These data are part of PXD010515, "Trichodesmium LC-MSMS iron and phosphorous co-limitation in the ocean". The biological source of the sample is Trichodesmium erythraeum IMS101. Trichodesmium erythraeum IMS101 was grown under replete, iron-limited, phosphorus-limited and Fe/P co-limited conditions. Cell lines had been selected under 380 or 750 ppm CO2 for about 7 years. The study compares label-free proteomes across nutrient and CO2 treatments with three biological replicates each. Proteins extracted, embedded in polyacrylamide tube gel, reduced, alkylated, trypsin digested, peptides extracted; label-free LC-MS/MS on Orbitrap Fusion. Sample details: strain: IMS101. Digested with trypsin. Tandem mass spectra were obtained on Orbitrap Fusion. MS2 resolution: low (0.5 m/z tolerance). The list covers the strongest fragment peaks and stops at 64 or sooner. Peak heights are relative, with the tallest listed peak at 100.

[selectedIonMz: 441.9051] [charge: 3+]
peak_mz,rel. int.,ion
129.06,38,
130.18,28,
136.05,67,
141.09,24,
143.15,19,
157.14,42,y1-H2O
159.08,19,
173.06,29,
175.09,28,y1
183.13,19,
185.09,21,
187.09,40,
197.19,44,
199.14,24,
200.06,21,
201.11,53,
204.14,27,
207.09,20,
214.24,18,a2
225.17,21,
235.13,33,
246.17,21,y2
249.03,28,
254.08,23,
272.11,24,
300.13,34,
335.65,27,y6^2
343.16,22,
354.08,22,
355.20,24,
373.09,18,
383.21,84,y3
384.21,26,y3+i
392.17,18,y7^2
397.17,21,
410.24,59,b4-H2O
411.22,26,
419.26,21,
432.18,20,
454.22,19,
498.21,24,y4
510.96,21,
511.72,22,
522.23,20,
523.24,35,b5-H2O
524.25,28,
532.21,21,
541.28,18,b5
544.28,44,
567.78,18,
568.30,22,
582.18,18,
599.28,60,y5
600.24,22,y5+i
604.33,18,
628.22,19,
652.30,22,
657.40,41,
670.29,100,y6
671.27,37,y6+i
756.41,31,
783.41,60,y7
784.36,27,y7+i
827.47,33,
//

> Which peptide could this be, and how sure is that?
QLGEILATDHAR - 99%